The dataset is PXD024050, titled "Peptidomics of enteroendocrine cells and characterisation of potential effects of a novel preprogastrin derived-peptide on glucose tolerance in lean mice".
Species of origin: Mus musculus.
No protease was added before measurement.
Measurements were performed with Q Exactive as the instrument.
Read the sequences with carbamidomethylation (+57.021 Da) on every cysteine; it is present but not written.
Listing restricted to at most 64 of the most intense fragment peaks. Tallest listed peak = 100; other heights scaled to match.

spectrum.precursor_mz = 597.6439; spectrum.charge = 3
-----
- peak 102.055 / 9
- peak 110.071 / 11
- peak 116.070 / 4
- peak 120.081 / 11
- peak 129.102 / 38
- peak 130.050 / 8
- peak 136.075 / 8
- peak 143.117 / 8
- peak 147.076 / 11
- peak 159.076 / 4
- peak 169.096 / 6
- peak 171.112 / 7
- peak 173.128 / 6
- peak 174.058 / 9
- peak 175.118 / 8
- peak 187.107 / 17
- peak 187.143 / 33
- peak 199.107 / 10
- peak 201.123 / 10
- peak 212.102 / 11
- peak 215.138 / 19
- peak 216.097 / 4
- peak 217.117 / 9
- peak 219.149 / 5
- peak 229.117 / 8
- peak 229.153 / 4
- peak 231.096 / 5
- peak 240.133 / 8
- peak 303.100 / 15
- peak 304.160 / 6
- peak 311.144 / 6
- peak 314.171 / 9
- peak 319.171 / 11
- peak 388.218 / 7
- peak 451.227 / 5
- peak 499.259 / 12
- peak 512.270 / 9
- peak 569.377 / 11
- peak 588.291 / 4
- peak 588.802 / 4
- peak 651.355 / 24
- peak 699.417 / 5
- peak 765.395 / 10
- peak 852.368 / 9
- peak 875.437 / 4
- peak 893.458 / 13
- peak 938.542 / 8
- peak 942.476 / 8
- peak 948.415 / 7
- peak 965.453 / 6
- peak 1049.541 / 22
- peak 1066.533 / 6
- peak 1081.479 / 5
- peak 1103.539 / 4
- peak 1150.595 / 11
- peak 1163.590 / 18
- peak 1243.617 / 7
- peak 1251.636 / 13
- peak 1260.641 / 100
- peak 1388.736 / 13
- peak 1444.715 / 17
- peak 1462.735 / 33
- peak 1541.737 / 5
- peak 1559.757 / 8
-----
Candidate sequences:
1) TLNPNTTGVQNPHIER | very high
Mods: none
Chemical formula: C75H123N25O26
Calculated mass: 1789.9071 Da
Precursor error: +1.5 ppm
Backbone bonds with an ion: 10 of 15
Protein match: Dual specificity mitogen-activated protein kinase kinase 4 (Map2k4, P47809)
Residues: 58-73
Order taken from the database: T1-L2, P4-N5, G8-V9, P12-I14
Ion assignments: 102.055: immonium E, 110.071: immonium H, 175.118: y1, 187.143: a2, 215.138: b2, 304.160: y2, 651.355: y5, 765.395: y6, 875.437: y7-H2O, 893.458: y7, 1049.541: y9, 1150.595: y10, 1251.636: y11, 1444.715: y13-H2O, 1462.735: y13, 1559.757: y14-NH3